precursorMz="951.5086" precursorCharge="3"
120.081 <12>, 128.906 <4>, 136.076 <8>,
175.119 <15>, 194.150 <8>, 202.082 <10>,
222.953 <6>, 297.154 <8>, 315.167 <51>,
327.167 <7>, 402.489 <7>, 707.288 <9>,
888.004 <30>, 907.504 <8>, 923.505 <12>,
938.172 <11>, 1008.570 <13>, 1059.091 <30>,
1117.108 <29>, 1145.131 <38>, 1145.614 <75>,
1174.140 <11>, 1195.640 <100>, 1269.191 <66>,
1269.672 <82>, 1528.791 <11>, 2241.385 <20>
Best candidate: NSLFTGDTLGAGQFSFQRPLLVLVDR selected as M+1 (probable, 90%)
Modifications: none | Elemental formula: C129H203N35O38 | Calculated monoisotopic mass: 2850.5028 Da | Explained intensity: 56% | Bonds covered: 9 of 25 | Observed mass: 2851.504 Da (M+1 peak) | Stretches of unproven order: N1-S2, G6-D7, L9-G10, G12-D25
Fragment ions:
175.119: y1
888.004: y15++
923.505: y16++
1008.570: y18++
1059.091: y19++
1145.131: y21++
1195.640: y22++
1269.191: y23++
202.082: b2
315.167: b3
297.154: b3-H2O
120.081: imm(F)

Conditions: Organism of origin: Homo sapiens. Proteins were subjected to digestion with trypsin. Fragmentation mode: HCD.